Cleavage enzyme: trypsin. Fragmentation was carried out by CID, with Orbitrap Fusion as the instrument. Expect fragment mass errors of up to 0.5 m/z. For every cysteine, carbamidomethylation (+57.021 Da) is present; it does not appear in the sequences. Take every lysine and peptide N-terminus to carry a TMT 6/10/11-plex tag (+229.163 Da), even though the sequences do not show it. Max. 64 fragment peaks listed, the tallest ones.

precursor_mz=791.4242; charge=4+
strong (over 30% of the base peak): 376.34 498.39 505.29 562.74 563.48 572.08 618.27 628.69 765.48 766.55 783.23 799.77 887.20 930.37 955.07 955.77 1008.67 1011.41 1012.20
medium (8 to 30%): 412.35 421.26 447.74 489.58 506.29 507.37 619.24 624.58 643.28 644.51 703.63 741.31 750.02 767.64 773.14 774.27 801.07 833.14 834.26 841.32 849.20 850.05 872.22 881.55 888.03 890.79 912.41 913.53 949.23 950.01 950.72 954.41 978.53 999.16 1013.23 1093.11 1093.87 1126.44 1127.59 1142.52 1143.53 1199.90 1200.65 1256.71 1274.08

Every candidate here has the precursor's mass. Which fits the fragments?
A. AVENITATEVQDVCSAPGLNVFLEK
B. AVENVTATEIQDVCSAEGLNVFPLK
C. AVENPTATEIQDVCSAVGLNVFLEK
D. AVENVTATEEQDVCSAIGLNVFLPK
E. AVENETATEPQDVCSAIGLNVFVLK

Option C.

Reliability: 0.99
Assigned peaks:
376.34	y1
505.29	y2
506.29	y2 iso1
618.27	y3
619.24	y3 iso1
624.58	y9(2+)
643.28	b4
703.63	y11(2+)
750.02	b12(2+)
765.48	y4
766.55	y4 iso1
783.23	y12(2+)
799.77	b13(2+)
833.14	y13(2+)
841.32	b6
890.79	y14(2+)
912.41	b7
954.41	y15(2+)
978.53	y6
999.16	b17-H2O(2+)
1011.41	y16(2+)
1093.11	b19(2+)
1126.44	y18(2+)
1142.52	b9
1199.90	b21(2+)